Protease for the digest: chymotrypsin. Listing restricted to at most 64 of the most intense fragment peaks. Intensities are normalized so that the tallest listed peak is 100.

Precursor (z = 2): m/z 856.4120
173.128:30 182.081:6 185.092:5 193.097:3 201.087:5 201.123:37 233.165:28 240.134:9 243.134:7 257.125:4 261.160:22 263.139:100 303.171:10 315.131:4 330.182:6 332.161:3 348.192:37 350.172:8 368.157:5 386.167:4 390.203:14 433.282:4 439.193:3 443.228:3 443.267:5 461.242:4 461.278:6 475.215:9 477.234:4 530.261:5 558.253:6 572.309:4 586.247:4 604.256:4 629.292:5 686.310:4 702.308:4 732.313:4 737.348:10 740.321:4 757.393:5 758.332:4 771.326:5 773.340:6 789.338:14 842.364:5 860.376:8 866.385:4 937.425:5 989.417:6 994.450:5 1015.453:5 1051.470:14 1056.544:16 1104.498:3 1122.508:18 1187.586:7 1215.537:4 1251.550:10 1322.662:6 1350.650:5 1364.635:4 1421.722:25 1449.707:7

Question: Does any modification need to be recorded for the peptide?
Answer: No modification to report.

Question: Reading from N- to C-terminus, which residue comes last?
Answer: F, phenylalanine.

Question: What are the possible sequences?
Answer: SIFLEAGGAEKDGSSPF [0.99]

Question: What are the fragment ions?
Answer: 263.139: y2 | 350.172: y3 | 737.348: y7 | 866.385: y8 | 937.425: y9 | 994.450: y10 | 1051.470: y11 | 1122.508: y12 | 1251.550: y13 | 1364.635: y14 | 201.123: b2 | 348.192: b3 | 461.278: b4 | 332.161: y3-H2O | 1104.498: y12-H2O | 330.182: b3-H2O | 443.267: b4-H2O | 572.309: b5-H2O | 757.393: b8-H2O | 173.128: a2 | 433.282: a4 | 185.092: int(SP) | 201.087: int(EA) | 233.165: int(IF-CO) | 243.134: int(LE) | 257.125: int(AGGA) | 261.160: int(IF) | 315.131: int(EAGG) | 390.203: int(FLE) | 461.242: int(FLEA)

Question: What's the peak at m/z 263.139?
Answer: The peak at m/z 263.139 belongs to y2, i.e. the last 2 residues (PF), charge 1+.

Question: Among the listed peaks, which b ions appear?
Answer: b2, b3 and b4.

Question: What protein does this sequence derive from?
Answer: Trans-sialidase (unc-44, Q17489), residues 66 to 82.

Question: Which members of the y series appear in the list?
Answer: y2, y3, y7, y8, y9, y10, y11, y12, y13 and y14.